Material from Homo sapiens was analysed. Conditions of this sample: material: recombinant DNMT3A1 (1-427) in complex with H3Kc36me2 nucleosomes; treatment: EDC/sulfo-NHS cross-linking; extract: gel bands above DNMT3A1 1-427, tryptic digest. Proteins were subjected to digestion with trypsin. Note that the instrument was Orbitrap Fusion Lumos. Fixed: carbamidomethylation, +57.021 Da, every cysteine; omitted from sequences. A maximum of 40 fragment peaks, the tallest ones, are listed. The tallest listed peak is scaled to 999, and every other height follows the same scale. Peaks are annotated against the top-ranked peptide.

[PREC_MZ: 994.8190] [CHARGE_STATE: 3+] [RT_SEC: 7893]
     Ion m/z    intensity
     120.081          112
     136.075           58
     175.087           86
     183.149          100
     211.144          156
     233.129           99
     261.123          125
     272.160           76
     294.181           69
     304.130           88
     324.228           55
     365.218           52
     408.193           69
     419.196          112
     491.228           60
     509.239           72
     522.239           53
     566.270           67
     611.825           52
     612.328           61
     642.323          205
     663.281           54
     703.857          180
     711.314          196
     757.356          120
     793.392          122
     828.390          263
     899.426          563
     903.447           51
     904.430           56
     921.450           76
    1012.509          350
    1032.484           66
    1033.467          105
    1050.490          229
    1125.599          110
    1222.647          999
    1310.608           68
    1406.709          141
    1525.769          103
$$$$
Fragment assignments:
ion	m/z
imm F	120.08
imm Y	136.08
int. PL-CO	183.15
int. PL	211.14
int. PY-CO	233.13
int. PY	261.12
b3+	272.16
y2+	294.18
int. TW[Oxidation]	304.13
int. PLI	324.23
y3+	365.22
int. LM[Oxidation]F	408.19
b4+	419.20
int. PYFT	509.24
int. LM[Oxidation]FN	522.24
b5+	566.27
y12++	611.83
y12++ iso1	612.33
y6+	642.32
b6-NH3+	663.28
y13-H2O++	703.86
int. PYFTW[Oxidation]	711.31
y7+	757.36
b7+	793.39
y8+	828.39
y9+	899.43
b8-H2O+	903.45
b8-NH3+	904.43
b8+	921.45
y10+	1012.51
b9-H2O+	1032.48
b9-NH3+	1033.47
b9+	1050.49
y11+	1125.60
y12+	1222.65
b11+	1310.61
y13-H2O+	1406.71
y14+	1525.77
Putative peptide: SALM[Oxidation]FNLQEPYFTW[Oxidation]PLIAADGGYAFK
Probability correct: 75%
Competing matches: none